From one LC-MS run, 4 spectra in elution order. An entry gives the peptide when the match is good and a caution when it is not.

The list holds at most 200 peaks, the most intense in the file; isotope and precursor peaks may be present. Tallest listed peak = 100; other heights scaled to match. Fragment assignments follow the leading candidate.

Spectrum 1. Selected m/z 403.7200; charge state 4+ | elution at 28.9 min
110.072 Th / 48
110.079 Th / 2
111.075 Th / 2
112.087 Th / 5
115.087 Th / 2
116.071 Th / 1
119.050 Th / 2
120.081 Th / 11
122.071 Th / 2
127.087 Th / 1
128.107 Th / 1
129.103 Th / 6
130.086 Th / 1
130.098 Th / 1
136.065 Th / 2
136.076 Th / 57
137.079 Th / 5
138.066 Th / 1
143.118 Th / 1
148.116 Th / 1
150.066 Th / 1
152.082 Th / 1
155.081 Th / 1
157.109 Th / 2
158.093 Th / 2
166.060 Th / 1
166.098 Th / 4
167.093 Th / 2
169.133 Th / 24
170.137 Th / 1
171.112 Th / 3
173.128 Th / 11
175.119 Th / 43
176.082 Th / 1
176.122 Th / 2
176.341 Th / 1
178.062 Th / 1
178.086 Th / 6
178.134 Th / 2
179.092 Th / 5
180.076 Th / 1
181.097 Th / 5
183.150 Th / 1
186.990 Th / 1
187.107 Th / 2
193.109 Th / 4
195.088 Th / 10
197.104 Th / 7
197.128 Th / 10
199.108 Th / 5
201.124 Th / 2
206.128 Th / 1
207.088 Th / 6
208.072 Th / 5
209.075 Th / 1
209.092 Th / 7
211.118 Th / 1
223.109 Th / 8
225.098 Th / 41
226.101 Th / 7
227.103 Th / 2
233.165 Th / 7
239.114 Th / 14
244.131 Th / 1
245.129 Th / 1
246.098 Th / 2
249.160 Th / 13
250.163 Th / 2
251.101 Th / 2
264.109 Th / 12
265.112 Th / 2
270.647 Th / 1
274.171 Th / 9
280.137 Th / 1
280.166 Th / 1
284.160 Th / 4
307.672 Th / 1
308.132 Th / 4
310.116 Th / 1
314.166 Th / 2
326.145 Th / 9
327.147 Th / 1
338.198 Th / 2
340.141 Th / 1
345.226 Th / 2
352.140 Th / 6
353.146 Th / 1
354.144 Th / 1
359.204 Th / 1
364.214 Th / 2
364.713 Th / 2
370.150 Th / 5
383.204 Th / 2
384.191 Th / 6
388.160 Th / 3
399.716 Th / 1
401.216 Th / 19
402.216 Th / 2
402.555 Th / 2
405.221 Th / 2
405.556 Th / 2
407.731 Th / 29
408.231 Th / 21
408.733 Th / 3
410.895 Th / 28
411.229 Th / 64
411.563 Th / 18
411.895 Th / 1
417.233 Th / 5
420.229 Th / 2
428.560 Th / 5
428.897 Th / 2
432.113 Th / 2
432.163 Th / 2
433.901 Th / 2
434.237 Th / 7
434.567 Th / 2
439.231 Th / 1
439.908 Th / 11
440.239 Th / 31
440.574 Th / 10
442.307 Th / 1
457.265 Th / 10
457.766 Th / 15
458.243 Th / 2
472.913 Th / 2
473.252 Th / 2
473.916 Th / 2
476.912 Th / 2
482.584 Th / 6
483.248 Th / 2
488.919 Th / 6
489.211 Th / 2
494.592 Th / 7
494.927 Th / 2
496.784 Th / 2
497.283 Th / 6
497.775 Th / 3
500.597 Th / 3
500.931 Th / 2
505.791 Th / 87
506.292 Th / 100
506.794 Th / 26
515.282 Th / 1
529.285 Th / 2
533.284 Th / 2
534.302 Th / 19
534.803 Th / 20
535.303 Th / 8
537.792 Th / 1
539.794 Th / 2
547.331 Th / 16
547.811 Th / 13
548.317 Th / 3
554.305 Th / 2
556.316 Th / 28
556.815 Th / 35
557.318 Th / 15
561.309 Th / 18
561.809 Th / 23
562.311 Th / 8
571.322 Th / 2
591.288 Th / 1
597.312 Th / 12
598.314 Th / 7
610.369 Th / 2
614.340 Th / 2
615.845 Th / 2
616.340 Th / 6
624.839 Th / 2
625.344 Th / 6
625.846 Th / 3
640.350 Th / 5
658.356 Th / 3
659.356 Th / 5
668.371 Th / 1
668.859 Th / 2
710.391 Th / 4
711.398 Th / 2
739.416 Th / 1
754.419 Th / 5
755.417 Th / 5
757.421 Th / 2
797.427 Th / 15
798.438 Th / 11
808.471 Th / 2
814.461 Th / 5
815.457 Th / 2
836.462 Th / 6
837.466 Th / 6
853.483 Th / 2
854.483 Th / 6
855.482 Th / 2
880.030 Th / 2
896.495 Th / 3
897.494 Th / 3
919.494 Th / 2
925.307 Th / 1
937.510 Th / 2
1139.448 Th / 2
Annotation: y1 175.119, y3 401.216, y5 614.340, y5 2+ 307.672, y6 2+ 364.214, y7 814.461, y7 2+ 407.731, y8 2+ 457.265, y9 2+ 505.791, y10 2+ 556.316, y11 2+ 624.839, b7 2+ 399.716, y1-H2O 157.109, y1-NH3 158.093, y3-H2O 383.204, y3-NH3 384.191, y4-NH3 2+ 270.647, y5-NH3 597.312, y6-NH3 710.391, y7-NH3 797.427, y8-NH3 896.495, y9-H2O 2+ 496.784, y9-NH3 2+ 497.283, y11-H2O 2+ 615.845, y12-H2O 2+ 659.356, a2 249.160, PVS internal 284.160, SHT internal 326.145, YSH-H2O internal 370.150, YSH internal 388.160, YSHT internal 489.211, PVSLGR internal 610.369, immonium H 110.072, immonium R-NH3 112.087, immonium Y 136.076, immonium H M+1 111.075, immonium Y M+1 137.079, y1 M+1 176.122, a2 M+1 250.163, SHT internal M+1 327.147, y6 2+ M+1 364.713, y3 M+1 402.216, y7 2+ M+1 408.231, y7 2+ M+2 408.733, y9 2+ M+1 506.292, y9 2+ M+2 506.794, y10 2+ M+1 556.815, y10 2+ M+2 557.318, y5-NH3 M+1 598.314, y6-NH3 M+1 711.398, y7-NH3 M+1 798.438, y7 M+1 815.457, y8-NH3 M+1 897.494
Top candidate: IYSHTPVSLGRPER (99%)

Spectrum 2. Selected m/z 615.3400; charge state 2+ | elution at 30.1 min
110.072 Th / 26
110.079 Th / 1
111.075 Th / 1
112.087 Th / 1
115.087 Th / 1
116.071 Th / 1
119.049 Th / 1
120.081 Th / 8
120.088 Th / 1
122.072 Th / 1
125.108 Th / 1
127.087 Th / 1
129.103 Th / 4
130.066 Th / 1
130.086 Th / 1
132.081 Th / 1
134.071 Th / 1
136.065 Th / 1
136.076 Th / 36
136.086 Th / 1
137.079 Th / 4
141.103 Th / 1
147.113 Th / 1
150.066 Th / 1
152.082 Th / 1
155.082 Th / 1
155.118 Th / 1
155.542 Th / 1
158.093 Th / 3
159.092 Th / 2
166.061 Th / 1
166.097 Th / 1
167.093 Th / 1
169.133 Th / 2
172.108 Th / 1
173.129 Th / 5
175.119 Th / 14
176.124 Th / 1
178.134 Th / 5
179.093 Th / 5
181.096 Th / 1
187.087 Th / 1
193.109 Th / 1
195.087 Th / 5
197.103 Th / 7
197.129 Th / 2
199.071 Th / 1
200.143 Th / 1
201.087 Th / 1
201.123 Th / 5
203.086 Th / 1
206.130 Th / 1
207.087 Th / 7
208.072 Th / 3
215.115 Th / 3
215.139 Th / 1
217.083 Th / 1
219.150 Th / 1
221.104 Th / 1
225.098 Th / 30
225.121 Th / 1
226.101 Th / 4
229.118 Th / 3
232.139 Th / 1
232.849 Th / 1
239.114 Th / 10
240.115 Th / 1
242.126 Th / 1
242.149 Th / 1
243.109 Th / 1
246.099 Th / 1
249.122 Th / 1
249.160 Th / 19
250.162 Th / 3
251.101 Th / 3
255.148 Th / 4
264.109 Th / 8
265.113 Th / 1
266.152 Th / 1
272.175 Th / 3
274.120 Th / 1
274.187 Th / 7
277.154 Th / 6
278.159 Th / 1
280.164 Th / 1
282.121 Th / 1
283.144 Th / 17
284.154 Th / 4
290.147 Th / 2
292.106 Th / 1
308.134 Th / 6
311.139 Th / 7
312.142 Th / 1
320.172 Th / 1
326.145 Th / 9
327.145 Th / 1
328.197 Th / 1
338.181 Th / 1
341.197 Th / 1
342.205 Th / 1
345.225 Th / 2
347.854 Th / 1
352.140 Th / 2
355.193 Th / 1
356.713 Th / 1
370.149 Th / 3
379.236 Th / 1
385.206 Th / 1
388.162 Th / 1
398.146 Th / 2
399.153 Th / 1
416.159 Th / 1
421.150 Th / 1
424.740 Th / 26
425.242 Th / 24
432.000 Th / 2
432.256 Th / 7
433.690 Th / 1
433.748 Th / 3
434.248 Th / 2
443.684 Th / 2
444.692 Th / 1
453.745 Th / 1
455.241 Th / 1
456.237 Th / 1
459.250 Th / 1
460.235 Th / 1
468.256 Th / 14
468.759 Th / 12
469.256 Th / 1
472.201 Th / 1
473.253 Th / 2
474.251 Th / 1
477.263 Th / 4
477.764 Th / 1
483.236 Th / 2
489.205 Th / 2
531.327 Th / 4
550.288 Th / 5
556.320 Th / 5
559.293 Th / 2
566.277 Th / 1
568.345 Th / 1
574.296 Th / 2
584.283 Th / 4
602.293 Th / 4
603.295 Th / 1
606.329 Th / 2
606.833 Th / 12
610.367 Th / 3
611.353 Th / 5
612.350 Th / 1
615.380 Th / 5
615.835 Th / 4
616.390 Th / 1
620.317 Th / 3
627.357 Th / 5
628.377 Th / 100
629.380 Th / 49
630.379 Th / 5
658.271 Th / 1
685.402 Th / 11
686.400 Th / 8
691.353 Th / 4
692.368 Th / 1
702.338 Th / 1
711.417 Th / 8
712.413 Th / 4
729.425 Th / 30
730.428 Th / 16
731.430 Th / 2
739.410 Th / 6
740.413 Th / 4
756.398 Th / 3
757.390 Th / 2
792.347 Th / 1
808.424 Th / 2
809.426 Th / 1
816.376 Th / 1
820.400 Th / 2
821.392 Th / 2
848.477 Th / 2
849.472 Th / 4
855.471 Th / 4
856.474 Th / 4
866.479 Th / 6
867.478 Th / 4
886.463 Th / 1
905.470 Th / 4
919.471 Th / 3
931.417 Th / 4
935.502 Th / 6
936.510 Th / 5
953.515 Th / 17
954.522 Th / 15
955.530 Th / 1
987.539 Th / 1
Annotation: y1 175.119, y2 232.139, y3 345.225, y4 432.256, y5 531.327, y6 628.377, y7 729.425, y8 866.479, y8 2+ 433.748, y9 953.515, y9 2+ 477.263, b2 277.154, b5 602.293, y1-NH3 158.093, y2-NH3 215.115, y3-NH3 328.197, y6-H2O 610.367, y6-NH3 611.353, y7-H2O 711.417, y8-H2O 848.477, y8-H2O 2+ 424.740, y9-H2O 935.502, y9-H2O 2+ 468.256, b4-H2O 483.236, b5-H2O 584.283, a2 249.160, a5 574.296, precursor-H2O 2+ 606.329, PV-CO internal 169.133, SL-CO internal 173.129, SH-CO internal 197.103, PV internal 197.129, SL internal 201.123, SH-H2O internal 207.087, HT-H2O internal 221.104, SH internal 225.098, HT internal 239.114, YS internal 251.101, SHT-H2O internal 308.134, SHT internal 326.145, YSH-H2O internal 370.149, TPVS internal 385.206, YSH internal 388.162, YSHT internal 489.205, immonium H 110.072, immonium R-NH3 112.087, immonium Y 136.076, immonium H M+1 111.075, immonium Y M+1 137.079, y1 M+1 176.124, SH internal M+1 226.101, HT internal M+1 240.115, a2 M+1 250.162, b2 M+1 278.159, SHT internal M+1 327.145, y8-H2O 2+ M+1 425.242, y8 2+ M+1 434.248, y9-H2O 2+ M+1 468.759, y9-H2O 2+ M+2 469.256, y9 2+ M+1 477.764, b5 M+1 603.295, y6 M+1 629.380, y6 M+2 630.379, y7 M+1 730.428, y7 M+2 731.430, y8 M+1 867.478, y9-H2O M+1 936.510, y9 M+1 954.522, y9 M+2 955.530
Top candidate: IYSHTPVSLGR (90%)

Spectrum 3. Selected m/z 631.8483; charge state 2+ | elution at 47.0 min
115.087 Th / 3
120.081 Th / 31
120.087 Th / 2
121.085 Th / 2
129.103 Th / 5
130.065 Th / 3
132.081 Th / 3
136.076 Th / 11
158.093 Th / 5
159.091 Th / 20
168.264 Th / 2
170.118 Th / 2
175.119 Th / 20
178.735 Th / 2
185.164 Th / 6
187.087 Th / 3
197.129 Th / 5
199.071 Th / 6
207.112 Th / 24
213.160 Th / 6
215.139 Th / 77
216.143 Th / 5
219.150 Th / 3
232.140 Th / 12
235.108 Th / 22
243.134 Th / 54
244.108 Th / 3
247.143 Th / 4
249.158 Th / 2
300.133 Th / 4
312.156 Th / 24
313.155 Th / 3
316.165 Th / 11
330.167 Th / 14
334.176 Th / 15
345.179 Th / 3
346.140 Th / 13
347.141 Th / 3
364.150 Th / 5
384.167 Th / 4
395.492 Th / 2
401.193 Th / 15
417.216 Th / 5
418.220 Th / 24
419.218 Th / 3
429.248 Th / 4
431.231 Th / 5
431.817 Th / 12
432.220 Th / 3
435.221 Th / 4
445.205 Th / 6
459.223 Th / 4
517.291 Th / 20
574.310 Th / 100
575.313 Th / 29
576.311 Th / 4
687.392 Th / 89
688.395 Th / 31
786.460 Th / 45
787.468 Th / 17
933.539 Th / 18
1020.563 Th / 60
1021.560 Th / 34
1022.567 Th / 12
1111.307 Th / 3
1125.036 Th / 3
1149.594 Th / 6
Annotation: y1 175.119, y2 232.140, y3 418.220, y4 517.291, y5 574.310, y6 687.392, y7 786.460, y8 933.539, y9 1020.563, y10 1149.594, b2 243.134, b3 330.167, y1-NH3 158.093, y3-NH3 401.193, b3-H2O 312.156, b4-H2O 459.223, a2 215.139, VL-CO internal 185.164, SF-CO internal 207.112, VL internal 213.160, FV-CO internal 219.150, SF internal 235.108, WG internal 244.108, FV internal 247.143, SFV-H2O internal 316.165, SFV internal 334.176, ESF-H2O internal 346.140, ESF internal 364.150, immonium F 120.081, immonium W 159.091, immonium F M+1 121.085, a2 M+1 216.143, ESF-H2O internal M+1 347.141, y5 M+1 575.313, y5 M+2 576.311, y6 M+1 688.395, y7 M+1 787.468, y9 M+1 1021.560, y9 M+2 1022.567
Top candidate: IESFVLGVWGR (99%)

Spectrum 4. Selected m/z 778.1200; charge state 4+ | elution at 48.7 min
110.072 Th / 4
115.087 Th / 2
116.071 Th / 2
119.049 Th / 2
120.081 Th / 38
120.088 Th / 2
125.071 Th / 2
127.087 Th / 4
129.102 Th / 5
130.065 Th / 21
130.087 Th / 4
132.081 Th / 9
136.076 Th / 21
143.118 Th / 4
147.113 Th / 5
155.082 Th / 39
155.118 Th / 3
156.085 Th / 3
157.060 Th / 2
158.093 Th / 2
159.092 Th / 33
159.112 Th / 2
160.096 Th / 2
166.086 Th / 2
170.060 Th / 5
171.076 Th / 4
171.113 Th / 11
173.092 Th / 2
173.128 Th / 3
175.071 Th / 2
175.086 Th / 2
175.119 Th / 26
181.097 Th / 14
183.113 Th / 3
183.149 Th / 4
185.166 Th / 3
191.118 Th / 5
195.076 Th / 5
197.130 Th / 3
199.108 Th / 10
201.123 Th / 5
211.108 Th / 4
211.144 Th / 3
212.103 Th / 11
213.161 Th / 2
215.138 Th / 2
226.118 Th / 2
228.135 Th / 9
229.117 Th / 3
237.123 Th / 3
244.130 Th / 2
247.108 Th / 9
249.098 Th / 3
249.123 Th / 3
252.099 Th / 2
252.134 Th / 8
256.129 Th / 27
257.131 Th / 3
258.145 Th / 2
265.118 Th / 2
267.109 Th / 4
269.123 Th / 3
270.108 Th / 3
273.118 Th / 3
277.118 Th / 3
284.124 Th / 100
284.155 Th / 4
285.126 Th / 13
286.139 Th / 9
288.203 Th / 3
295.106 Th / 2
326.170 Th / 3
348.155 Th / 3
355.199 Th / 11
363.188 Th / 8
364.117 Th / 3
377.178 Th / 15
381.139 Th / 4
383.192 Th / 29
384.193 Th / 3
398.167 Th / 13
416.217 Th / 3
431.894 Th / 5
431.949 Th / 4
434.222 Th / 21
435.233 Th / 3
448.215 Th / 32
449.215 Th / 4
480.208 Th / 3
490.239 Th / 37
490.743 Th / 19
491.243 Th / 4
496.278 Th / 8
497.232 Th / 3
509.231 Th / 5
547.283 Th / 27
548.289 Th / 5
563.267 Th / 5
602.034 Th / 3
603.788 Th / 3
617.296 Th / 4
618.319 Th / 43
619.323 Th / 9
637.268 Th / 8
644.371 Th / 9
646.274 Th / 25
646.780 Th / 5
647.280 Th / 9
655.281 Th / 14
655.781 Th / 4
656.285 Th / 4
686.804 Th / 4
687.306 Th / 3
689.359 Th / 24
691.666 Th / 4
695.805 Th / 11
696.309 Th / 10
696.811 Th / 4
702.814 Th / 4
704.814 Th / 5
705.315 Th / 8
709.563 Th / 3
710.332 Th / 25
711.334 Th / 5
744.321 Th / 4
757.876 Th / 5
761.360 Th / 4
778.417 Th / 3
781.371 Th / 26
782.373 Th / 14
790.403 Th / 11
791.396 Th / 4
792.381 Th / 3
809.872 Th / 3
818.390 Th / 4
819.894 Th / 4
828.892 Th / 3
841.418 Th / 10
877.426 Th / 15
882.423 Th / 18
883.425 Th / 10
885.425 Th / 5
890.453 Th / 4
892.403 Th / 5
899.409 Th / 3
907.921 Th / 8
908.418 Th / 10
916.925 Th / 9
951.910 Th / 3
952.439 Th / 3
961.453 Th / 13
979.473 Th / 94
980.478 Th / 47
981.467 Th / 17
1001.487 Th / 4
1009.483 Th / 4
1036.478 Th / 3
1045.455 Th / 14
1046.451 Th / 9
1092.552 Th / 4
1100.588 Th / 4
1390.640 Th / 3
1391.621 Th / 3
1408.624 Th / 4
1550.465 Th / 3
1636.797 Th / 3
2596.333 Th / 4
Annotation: y1 147.113, y3 363.188, y4 434.222, y5 563.267, y6 710.332, y7 781.371, y8 882.423, y9 979.473, y9 2+ 490.239, y10 1092.552, y13 2+ 689.359, b2 175.071, b9 1045.455, b11 2+ 655.281, b12 1408.624, b12 2+ 704.814, b13 2+ 761.360, b14 2+ 818.390, b18 2+ 1009.483, y1-H2O 129.102, y1-NH3 130.087, y2-H2O 258.145, y3-H2O 2+ 173.092, y4-H2O 416.217, y9-H2O 961.453, b2-H2O 157.060, b3-H2O 256.129, b11-H2O 2+ 646.274, b12-H2O 1390.640, b12-NH3 1391.621, b12-H2O 2+ 695.805, b14-NH3 2+ 809.872, NPG internal 269.123, PGE internal 284.124, GEV internal 286.139, AFE internal 348.155, PGEV internal 383.192, NPGE internal 398.167, PGEVL internal 496.278, PTAFEA internal 617.296, immonium H 110.072, immonium F 120.081, immonium Y 136.076, b3-H2O M+1 257.131, PGE internal M+1 285.126, PGEV internal M+1 384.193, y9 2+ M+1 490.743, y9 2+ M+2 491.243, b11-H2O 2+ M+1 646.780, b11 2+ M+1 655.781, b11 2+ M+2 656.285, b12-H2O 2+ M+1 696.309, b12-H2O 2+ M+2 696.811, b12 2+ M+1 705.315, y6 M+1 711.334, y7 M+1 782.373, y8 M+1 883.425, y9 M+1 980.478, b9 M+1 1046.451
Top candidate: SSVM[+15.9949]NMHEIYTVLNPGEVLPTAFEASEK (55%) / SSVMNM[+15.9949]HEIYTVLNPGEVLPTAFEASEK (35%)

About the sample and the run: Taxon: Homo sapiens. These are HCD spectra.